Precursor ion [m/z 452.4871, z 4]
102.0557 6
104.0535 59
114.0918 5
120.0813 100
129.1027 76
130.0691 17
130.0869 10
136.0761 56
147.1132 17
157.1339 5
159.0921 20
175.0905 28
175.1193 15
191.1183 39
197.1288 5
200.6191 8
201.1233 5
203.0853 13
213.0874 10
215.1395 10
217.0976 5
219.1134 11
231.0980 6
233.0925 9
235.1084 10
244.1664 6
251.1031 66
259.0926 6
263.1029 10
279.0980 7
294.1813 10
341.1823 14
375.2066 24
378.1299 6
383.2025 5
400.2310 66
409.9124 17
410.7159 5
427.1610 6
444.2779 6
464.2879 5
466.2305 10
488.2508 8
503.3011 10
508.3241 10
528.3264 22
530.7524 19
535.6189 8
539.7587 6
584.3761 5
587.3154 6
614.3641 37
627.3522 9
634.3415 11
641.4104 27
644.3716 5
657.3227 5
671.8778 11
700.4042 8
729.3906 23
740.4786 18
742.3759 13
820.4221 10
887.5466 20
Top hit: MAFDDPDKFVLKPQR
Confidence: 0.99
PTMs: none
Theoretical neutral mass: 1805.9134 Da
Error: +3.2 ppm
Cleavages seen: 11 of 14
Observed mass: 1805.919 Da
Order taken from the database: M1-A2, P6-D7, P13-Q14
Assigned peaks:
imm(M): 104.0535
imm(F): 120.0813
a(2): 175.0905
y(1): 175.1193
int(AF-28): 191.1183
y(3)(2+): 200.6191
y(3)(2+) iso1: 201.1233
b(2): 203.0853
int(DP): 213.0874
int(AF): 219.1134
int(FD-28): 235.1084
int(FD): 263.1029
int(PDK): 341.1823
int(FDD): 378.1299
y(3)-17: 383.2025
y(3): 400.2310
y(10)(3+): 409.9124
y(7)(2+): 444.2779
int(PDKF): 488.2508
y(8)(2+): 508.3241
y(4): 528.3264
y(13)(3+): 535.6189
int(PDKFV): 587.3154
y(10)(2+): 614.3641
y(5): 641.4104
y(11)(2+): 671.8778
int(PDKFVL): 700.4042
y(12)(2+): 729.3906
y(6): 740.4786
y(7): 887.5466
Probable co-eluting peptide: DYEEWMKPMK (3+, m/z 452.87): y(1) 147.1132, b(2) 279.0980, y(3) 375.2066, y(4) 503.3011, y(5) 634.3415, y(6) 820.4221

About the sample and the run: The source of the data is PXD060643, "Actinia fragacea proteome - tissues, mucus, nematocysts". Source species: Actinia fragacea. Conditions of this sample: extract: SDT buffer protein extract, trypsin digest. Enzymatic digestion was performed using trypsin. These are HCD spectra acquired on Q Exactive HF.